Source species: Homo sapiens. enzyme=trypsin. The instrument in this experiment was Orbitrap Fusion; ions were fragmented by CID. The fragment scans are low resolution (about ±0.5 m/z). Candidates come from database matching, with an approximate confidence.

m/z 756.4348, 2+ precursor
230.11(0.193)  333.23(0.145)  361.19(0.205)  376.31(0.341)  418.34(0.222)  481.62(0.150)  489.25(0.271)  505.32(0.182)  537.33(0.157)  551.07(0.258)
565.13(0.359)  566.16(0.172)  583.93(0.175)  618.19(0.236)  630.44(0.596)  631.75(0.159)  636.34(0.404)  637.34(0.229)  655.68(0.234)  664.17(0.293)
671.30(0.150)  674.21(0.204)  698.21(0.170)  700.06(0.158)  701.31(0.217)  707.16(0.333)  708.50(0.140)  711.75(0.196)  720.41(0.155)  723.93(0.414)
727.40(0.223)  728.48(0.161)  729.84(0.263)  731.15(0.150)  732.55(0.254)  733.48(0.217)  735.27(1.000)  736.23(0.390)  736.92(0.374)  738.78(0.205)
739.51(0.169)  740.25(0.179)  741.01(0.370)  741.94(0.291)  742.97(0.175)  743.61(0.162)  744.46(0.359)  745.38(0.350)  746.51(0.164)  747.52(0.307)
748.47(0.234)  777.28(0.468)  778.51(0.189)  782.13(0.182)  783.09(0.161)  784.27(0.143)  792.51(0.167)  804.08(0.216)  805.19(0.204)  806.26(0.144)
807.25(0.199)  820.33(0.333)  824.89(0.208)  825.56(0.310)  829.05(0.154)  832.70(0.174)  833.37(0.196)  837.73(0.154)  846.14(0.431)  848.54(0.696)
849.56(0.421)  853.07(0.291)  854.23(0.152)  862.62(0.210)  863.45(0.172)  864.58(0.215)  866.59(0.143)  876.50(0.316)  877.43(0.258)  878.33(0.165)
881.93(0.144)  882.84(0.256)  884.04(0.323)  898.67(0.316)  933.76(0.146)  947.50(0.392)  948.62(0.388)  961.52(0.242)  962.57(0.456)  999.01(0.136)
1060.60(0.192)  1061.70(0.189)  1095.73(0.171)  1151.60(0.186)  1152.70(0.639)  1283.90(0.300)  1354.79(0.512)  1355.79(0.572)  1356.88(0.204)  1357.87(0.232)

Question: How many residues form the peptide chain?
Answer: It contains 11 residues.

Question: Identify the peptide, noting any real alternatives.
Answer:
  [TMT6plex]-MGFAVLLVNYR | near certain, 99%

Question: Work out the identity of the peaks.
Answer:
a1: 333.23
b1: 361.19
b2: 418.34
a3: 537.33
y4: 551.07
b3: 565.13
b3 13C: 566.16
b4-H2O: 618.19
b4: 636.34
y5: 664.17
b5: 735.27
b5 13C: 736.23
p-H2O²⁺: 747.52
y6: 777.28
b6: 848.54
b6 13C: 849.56
y7: 876.50
y8: 947.50
b7: 961.52
b8: 1060.60
y10: 1151.60